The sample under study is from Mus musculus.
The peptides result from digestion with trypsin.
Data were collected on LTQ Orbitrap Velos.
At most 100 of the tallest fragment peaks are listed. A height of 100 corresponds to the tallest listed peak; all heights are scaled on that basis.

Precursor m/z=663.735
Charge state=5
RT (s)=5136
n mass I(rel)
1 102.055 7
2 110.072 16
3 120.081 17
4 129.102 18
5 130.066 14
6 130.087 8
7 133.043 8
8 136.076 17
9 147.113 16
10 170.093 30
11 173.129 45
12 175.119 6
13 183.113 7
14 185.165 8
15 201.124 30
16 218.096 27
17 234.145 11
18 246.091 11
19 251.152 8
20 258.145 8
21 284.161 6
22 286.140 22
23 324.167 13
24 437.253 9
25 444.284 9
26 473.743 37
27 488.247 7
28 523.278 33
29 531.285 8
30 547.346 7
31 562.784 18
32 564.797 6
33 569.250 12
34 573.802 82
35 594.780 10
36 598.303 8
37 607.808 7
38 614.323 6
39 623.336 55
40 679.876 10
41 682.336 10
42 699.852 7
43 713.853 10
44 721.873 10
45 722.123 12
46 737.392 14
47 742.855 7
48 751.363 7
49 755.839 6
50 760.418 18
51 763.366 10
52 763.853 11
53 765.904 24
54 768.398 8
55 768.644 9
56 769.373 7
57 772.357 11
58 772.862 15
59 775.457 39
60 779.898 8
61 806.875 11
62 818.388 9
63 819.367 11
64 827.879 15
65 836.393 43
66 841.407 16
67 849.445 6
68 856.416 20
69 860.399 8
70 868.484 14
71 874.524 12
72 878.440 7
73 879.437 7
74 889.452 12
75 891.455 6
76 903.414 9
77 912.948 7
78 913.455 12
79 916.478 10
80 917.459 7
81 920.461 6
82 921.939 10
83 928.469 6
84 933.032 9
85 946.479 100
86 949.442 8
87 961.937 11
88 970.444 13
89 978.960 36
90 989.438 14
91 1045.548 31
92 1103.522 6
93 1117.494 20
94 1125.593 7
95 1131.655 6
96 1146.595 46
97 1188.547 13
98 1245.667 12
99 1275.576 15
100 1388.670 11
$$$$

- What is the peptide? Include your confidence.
  NMSVHLSPC(+57.02)FRDVQIGDIVTVGEC(+57.02)RPLSK
Reliability: high
Other candidates: n/a

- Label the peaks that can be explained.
  imm(E) at 102.055, imm(H) at 110.072, imm(F) at 120.081, y1-H2O at 129.102, y1-NH3 at 130.087, imm(C(cam)) at 133.043, y1 at 147.113, int LS-CO at 173.129, int LS-H2O at 183.113, int LS at 201.124, a2 at 218.096, y2 at 234.145, b2 at 246.091, int HL at 251.152, int TVG at 258.145, int IGD at 286.140, int SVH at 324.167, int SVHL at 437.253, y4 at 444.284, y8++ at 473.743, y9++ at 523.278, y10-H2O++ at 564.797, b5 at 569.250, y10++ at 573.802, y11++ at 623.336, y12++ at 679.876, b6 at 682.336, y13++ at 737.392, b7-H2O at 751.363, y6 at 760.418, b13-NH3++ at 763.853, y14++ at 765.904, b7 at 769.373, b13++ at 772.357, b13++ isotope at 772.862, b14-NH3++ at 827.879, b14++ at 836.393, y23+++ at 878.440, y7 at 889.452, y8-H2O at 928.469, y8 at 946.479, b17-NH3++ at 970.444, b17++ at 978.960, y9 at 1045.548, y10 at 1146.595, y11 at 1245.667

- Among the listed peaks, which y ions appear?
  y1, y2, y4, y6, y7, y8, y9, y10, y11, y12, y13, y14 and y23.

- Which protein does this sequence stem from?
  Small ribosomal subunit protein uS17 (Rps11, P62281), residues 108 to 136; the same sequence is also encoded elsewhere (other genes: 1).

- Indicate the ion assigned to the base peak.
  m/z 946.479 is due to y8, that is, the last 8 residues (GECRPLSK), charge 1+.

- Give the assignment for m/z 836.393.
  The m/z 836.393 peak is b14++, meaning the first 14 residues (NMSVHLSPCFRDVQ), charge 2+.